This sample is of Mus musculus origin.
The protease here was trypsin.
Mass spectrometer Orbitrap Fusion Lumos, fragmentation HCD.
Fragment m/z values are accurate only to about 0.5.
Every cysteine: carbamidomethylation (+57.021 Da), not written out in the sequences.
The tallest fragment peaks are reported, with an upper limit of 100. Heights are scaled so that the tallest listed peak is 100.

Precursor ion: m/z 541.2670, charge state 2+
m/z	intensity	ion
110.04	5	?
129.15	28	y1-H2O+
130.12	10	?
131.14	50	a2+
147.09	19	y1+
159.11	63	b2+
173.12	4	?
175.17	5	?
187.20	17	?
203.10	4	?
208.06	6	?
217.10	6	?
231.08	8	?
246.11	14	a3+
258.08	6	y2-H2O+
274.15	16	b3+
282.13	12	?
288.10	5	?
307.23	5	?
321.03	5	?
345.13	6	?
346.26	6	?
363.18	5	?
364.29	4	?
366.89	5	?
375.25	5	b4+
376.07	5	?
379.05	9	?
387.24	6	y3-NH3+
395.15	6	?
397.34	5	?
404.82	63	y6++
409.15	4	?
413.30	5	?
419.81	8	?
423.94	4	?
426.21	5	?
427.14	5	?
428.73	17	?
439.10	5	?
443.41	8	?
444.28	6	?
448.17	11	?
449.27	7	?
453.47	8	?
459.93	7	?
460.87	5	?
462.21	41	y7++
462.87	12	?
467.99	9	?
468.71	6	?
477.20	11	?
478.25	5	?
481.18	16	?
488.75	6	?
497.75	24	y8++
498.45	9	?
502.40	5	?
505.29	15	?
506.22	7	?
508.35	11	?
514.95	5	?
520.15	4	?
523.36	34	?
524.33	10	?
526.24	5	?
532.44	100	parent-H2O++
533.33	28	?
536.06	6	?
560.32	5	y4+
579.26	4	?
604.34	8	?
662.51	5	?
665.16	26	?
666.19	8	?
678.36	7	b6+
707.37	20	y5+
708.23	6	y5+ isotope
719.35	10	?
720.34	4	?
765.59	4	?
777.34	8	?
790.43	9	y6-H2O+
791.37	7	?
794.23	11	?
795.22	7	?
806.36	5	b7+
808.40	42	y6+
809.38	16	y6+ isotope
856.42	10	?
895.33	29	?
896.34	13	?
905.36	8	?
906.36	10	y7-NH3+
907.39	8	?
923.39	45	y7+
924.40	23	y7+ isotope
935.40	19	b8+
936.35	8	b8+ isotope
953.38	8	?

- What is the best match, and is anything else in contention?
    SADTFRQEK (0.99)

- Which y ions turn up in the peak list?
  y1, y4, y5, y6, y7 and y8.

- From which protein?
  Fibulin-1 (Fbln1, Q08879), residues 565 to 573.

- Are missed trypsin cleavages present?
  Missed after R6; count 1.

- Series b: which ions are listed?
  b2, b3, b4, b6, b7 and b8.